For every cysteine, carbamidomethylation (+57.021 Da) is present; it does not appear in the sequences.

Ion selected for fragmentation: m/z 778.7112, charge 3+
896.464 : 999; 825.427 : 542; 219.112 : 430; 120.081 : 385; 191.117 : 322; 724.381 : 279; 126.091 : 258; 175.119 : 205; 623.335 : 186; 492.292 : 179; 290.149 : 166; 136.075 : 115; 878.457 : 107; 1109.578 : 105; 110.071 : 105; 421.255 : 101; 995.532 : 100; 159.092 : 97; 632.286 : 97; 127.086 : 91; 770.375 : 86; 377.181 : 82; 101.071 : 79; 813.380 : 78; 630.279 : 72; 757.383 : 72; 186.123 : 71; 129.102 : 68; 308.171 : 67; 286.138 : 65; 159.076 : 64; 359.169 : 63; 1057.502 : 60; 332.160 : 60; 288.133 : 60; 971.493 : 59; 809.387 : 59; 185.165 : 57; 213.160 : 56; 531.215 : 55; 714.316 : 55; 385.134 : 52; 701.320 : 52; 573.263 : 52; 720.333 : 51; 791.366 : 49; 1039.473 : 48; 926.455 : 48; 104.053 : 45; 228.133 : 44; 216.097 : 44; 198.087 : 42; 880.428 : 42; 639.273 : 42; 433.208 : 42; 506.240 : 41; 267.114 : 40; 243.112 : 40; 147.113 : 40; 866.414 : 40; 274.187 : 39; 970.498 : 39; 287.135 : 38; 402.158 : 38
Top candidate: AFASFDK(ac)GSGSQNVATTMAFVR
Match probability: 99%
PTMs: acetylation on K7; Molecular formula: C102H156N28O33S; Theoretical neutral mass: 2333.1110 Da; Matched intensity: 71%; Organism: Streptomyces coelicolor; Measured neutral mass: 2333.112 Da
Peak labels: [(175.119, "y1"), (274.187, "y2"), (421.255, "y3"), (492.292, "y4"), (623.335, "y5"), (724.381, "y6"), (825.427, "y7"), (896.464, "y8"), (995.532, "y9"), (1109.578, "y10"), (219.112, "b2"), (290.149, "b3"), (377.181, "b4"), (639.273, "b6"), (809.387, "b7"), (878.457, "y8-H2O"), (359.169, "b4-H2O"), (506.240, "b5-H2O"), (791.366, "b7-H2O"), (191.117, "a2"), (159.076, "internal-AS"), (198.087, "internal-SQ-H2O"), (216.097, "internal-SQ"), (228.133, "internal-K(ac)G"), (286.138, "internal-DK(ac)"), (433.208, "internal-FDK(ac)"), (101.071, "immonium Q"), (104.053, "immonium M"), (120.081, "immonium F"), (126.091, "immonium K(ac)-NH3")]

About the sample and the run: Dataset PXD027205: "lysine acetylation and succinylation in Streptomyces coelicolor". Organism(s): Streptomyces coelicolor. The study maps lysine acetylation and succinylation in Streptomyces coelicolor and tests how deleting the sirtuin-type deacylases CobB1 and CobB2 changes them. Wild type was profiled for the acetylome, and wild type, ∆SccobB1 and ∆SccobB2 were quantified in three biological replicates after antibody enrichment of acetylated or succinylated peptides. Recorded for this sample: strain: M145; material: mycelium cells; medium: TSB with 50 mM glucose; time: log phase, 2 days. The digestion used trypsin. MS2 spectra: HCD, acquired on Q Exactive HF-X.